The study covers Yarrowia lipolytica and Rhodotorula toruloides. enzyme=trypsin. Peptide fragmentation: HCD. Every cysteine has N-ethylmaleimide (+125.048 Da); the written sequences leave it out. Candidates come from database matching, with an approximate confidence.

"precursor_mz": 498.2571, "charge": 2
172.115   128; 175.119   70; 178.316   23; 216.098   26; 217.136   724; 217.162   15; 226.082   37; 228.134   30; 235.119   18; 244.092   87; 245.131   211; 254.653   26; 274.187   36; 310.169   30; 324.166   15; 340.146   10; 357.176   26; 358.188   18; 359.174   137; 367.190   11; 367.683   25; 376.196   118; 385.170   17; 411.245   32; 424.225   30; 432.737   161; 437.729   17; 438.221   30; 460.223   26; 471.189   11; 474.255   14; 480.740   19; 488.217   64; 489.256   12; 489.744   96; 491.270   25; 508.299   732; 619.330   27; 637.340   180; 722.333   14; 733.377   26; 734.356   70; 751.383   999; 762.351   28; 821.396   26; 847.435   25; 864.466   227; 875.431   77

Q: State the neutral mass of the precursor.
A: (m/z − 1.00728) × 2 = 994.500 Da.

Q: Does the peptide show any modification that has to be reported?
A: No, none to report.

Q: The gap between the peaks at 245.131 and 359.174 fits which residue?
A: The two peaks differ by 114.043; this matches asparagine (N), residue mass 114.043.

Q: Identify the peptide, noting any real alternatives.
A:
  MLNEPHVR, very high

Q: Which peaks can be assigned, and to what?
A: 175.119 y1, 216.098 internal NE-CO, 217.136 a2, 226.082 internal NE-H2O, 228.134 internal LN, 235.119 internal PH, 244.092 internal NE, 245.131 b2, 254.653 y4²⁺, 274.187 y2, 310.169 y5-H2O²⁺, 357.176 internal LNE, 359.174 b3, 367.190 y6-H2O²⁺, 367.683 y6-NH3²⁺, 376.196 y6²⁺, 411.245 y3, 424.225 y7-NH3²⁺, 432.737 y7²⁺, 460.223 a4, 471.189 b4-NH3, 488.217 b4, 489.256 prec-H2O²⁺, 489.744 prec-NH3²⁺, 491.270 y4-NH3, 508.299 y4, 619.330 y5-H2O, 637.340 y5, 722.333 b6, 733.377 y6-H2O, 734.356 y6-NH3, 751.383 y6, 821.396 b7, 847.435 y7-NH3, 864.466 y7

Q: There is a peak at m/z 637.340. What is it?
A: At m/z 637.340 the ion is y5, which denotes the last 5 residues (EPHVR), charge 1+.

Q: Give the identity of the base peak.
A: Ion: y6. m/z: 751.383. Corresponds to the last 6 residues (NEPHVR), charge 1+.

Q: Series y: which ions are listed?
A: y1, y2, y3, y4, y5, y6 and y7.